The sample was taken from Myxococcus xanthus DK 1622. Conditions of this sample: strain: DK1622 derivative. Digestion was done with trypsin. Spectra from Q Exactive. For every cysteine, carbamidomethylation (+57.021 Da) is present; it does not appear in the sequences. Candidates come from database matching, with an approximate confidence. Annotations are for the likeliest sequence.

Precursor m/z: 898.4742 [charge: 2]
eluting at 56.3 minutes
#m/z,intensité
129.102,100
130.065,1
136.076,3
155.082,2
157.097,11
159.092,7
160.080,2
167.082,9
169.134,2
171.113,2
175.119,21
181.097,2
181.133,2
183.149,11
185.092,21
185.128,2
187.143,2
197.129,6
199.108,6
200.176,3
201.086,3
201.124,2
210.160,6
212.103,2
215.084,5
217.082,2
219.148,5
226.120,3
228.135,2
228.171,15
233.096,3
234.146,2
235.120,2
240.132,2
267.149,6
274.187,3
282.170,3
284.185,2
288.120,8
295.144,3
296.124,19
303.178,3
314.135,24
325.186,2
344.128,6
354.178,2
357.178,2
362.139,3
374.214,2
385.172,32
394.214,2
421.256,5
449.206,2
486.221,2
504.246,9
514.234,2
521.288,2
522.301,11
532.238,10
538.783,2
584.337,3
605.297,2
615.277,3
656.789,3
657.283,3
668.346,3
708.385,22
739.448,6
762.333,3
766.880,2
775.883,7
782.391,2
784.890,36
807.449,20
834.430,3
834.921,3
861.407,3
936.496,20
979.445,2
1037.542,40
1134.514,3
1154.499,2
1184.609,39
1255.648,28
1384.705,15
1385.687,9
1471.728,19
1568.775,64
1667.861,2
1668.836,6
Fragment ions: y1 +R = 175.119, y2 +V = 274.187, y3 +F = 421.256, y4 +T = 522.301, y5 +W = 708.385, y6 +V = 807.449, y7 +E = 936.496, y8 +T = 1037.542, y9 +F = 1184.609, y10 +A = 1255.648, y11 +E = 1384.705, y12 +S = 1471.728, y13 +P = 1568.775, y13++ = 784.890, y14 +V = 1667.861, y14++ = 834.430, b2 +KV = 228.171, y13-H2O++ = 775.883, b2-H2O = 210.160, a2 = 200.176, internal PS-CO = 157.097, internal PS-H2O = 167.082, internal VP-CO = 169.134, internal PS = 185.092, internal VP = 197.129, internal EA = 201.086, internal SE = 217.082, internal SEA = 288.120, internal PSE-H2O = 296.124, internal PSE = 314.135, internal PSEA = 385.172, internal EAFT = 449.206, internal PSEAF = 532.238, imm(W) = 159.092
Best match: KVPSEAFTEVWTFVR - near certain, 99%
PTMs: none; Error: +1.9 ppm; Intensity explained: 67%; Bond coverage: 14 of 14; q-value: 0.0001; Source protein: Tim44-like domain-containing protein (MXAN_3756, Q1D5Y5); Residues: 245-259; Neutral mass: 1794.934 Da